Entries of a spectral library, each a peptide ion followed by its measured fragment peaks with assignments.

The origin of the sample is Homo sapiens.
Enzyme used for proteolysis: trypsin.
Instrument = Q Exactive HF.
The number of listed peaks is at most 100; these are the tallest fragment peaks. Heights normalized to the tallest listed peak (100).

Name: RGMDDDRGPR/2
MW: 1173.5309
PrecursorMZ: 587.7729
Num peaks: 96
102.0555 2
110.0715 3
112.0871 9 imm. R-NH3
115.0873 3
127.0869 29 int(GP-CO)
129.1025 19
132.9908 2
140.0814 2
155.0810 12 int(GP)
157.1083 14 y1-H2O
158.0918 2 y1-NH3
171.0762 8
175.1188 36 y1
181.8563 2
186.1234 3
191.6710 2
193.9816 2
216.0971 2
223.7357 2
244.1637 2
252.1454 2
268.1239 2
269.1601 2
272.1705 13 y2
295.1502 2
325.1462 2
329.1933 17 y3
362.1964 3
388.2111 4
392.7076 3
396.2180 2
414.2111 2
425.2620 3
442.2534 3
443.1735 4 b4-NH3
443.2713 3
459.2126 11
460.1960 35 b4
460.2665 31
468.2681 10 y4-NH3
485.2952 29 y4
491.7123 8 b9-H2O^2
492.2044 7 b9-NH3^2
500.7156 25 b9^2
501.2689 2
501.7084 2
509.2293 3
509.7223 42 y9^2
520.7847 4
539.7475 3
540.2362 4
546.7124 2
548.7499 29
549.7391 4
551.7494 2
552.2394 4
556.2280 4
557.7571 53
558.7505 2
560.7567 32
561.2515 22
561.7454 11
565.2840 11
566.7604 17
569.6632 4
569.7618 81
570.7490 28
571.3204 4
574.2371 11
575.2240 30 b5
576.2165 2
578.7673 92 prec-H2O^2
579.2626 100 prec-NH3^2
582.3094 3 y5-H2O
583.2968 8 y5-NH3
600.3194 8 y5
613.8133 10
662.3010 3
671.8367 3
672.2383 4 b6-H2O
673.2173 4
675.3126 8
675.6569 8
680.3134 4
690.2518 31 b6
697.3299 3
698.3243 3 y6-NH3
715.3481 4 y6
732.0068 3
757.3527 7
814.8629 7
829.4477 3
958.4495 3
963.9534 4
964.4374 4
982.4173 2 b9-H2O
Reliability: 0.99

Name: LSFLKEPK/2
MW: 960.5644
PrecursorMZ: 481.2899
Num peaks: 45
104.0531 7
108.7982 5
110.0713 11
120.0808 74 imm. F
125.1079 6
129.1021 100 y1-H2O
130.0861 22 y1-NH3
136.0751 20
147.1130 38 y1
173.0927 6
173.1282 29 a2
175.1186 23
183.1137 5 b2-H2O
185.1650 11
195.1128 5
201.1224 10 b2
203.1212 6
207.1127 19
208.1071 10
208.3471 7
208.3665 7
211.1424 5
219.1493 7
226.1542 10 y2-H2O
233.1636 9
242.1857 8 int(LK)
244.1659 67 y2
305.9752 9
310.2147 6
330.1826 6 b3-H2O
348.1922 6 b3
355.1975 19 y3-H2O
371.2246 6 int(LKE)
381.2294 11 y6^2
406.2027 6
472.2814 6 prec-H2O^2
472.7275 6
501.3003 11 y4
518.3004 19
587.3267 6
605.3267 11
614.3835 23 y5
648.3275 10
761.4482 20 y6
848.4791 20 y7
Reliability: 0.99

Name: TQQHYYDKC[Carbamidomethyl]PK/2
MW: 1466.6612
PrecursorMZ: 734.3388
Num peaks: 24
103.0881 28
108.5139 20
117.2930 22
129.1026 29 y1-H2O
134.6505 23
145.9518 20
147.1126 23 y1
175.1159 18
195.0770 21
230.1146 30 b2
244.1654 100 y2
249.0971 24
299.6898 21
328.3602 19
332.9966 20
358.1700 25 b3
363.6778 18
477.1223 21
494.9069 19
532.2909 33 y4
645.0470 21
810.3760 26 y6
973.4409 24 y7
1098.9290 23
Reliability: 0.99

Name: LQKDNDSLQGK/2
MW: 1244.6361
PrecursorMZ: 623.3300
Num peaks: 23
129.1020 100 y1-H2O
131.1176 62
147.1128 24 y1
156.1548 13
204.1339 58 y2
225.1242 45 b2-NH3
240.1339 16
242.1494 47 b2
244.1667 17
247.2697 12
314.1837 14 y3-H2O
315.1655 12 y3-NH3
332.1933 34 y3
377.2017 15
492.2247 11
502.7534 18 y9^2
527.3289 15
532.3102 15 y5
558.2692 50 y10-NH3^2
606.3037 12
673.3166 15
876.4051 64 y8
1004.5114 79
Reliability: 0.90

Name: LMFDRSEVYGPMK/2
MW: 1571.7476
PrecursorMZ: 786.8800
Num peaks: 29
120.0807 12 imm. F
124.5154 11
129.1026 73 y1-H2O
130.0868 46 y1-NH3
136.0757 32 imm. Y
147.1130 66 y1
169.1339 22
208.6337 19
217.1374 23 a2
278.1535 20 y2
375.2071 28 y3
432.2278 77 y4
533.7706 17 y9^2
595.2961 18 y5
615.3353 13
621.2799 16
628.3080 14
707.2073 16
879.4043 24 b7
952.2814 15
978.4674 54 b8
1113.5416 22 a9
1126.0762 15
1141.5259 27 b9
1198.5582 100 b10
1328.6025 22
1398.6383 27
1413.6544 17
1599.1167 16
Reliability: 0.99